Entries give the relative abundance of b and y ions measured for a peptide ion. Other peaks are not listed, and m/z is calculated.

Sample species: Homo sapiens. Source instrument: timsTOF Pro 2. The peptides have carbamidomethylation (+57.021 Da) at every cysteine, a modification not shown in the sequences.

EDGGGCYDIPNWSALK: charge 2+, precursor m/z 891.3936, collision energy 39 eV
331.234 51 y3
416.141 75 b5
418.266 100 y4
576.172 48 b6
604.345 22 y5
718.388 42 y6
815.441 98 y7
854.262 22 b8
928.525 25 y8
967.346 55 b9
1043.552 100 y9
1064.399 44 b10
1206.615 31 y10

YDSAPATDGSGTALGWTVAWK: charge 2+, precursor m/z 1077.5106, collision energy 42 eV
333.192 68 y2
366.130 49 b3
404.229 54 y3
437.167 23 b4
503.298 45 y4
534.219 20 b5
604.345 28 y5
605.257 35 b6
706.304 31 b7
790.425 14 y6
821.331 14 b8
847.446 100 y7
878.353 28 b9
960.530 42 y8
965.385 13 b10
1031.567 31 y9
1123.454 25 b12
1132.615 23 y10
1189.636 37 y11
1194.491 14 b13
1276.668 20 y12
1307.575 19 b14
1333.690 30 y13
1448.717 12 y14
1550.676 26 b16
1651.724 6 b17

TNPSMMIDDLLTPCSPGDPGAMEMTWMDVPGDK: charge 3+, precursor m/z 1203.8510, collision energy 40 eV
416.214 98 y4
474.218 45 y8++
515.282 72 y5
630.309 24 y6
654.784 63 y11++
662.264 30 b6
761.350 10 y7
775.348 59 b7
832.859 100 y15++
890.373 45 y16++
890.375 26 b8
947.429 46 y8
967.410 73 y18++
1005.402 74 b9
1010.926 13 y19++
1048.477 40 y9
1090.941 40 y20++
1118.486 26 b10
1139.468 85 y21++
1179.517 38 y10
1189.992 21 y22++
1231.570 64 b11
1246.534 54 y23++
1303.076 74 y24++
1308.560 26 y11
1332.617 73 b12
1439.600 24 y12
1676.733 84 b15

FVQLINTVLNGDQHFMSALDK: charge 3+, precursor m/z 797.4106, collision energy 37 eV
247.144 51 b2
262.140 100 y2
375.203 89 b3
375.224 8 y3
446.261 26 y4
474.734 41 y8++
488.287 38 b4
533.293 40 y5
601.371 20 b5
624.788 34 y11++
664.333 34 y6
681.809 24 y12++
715.414 31 b6
738.351 29 y13++
787.885 4 y14++
811.402 11 y7
816.461 31 b7
838.409 36 y15++
895.431 81 y16++
948.461 18 y8
951.973 94 y17++
1008.504 44 b18++
1008.515 72 y18++
1065.046 58 b19++
1072.544 47 y19++
1076.519 12 y9
1122.078 39 y20++
1248.568 22 y11
1362.611 12 y12
1475.695 17 y13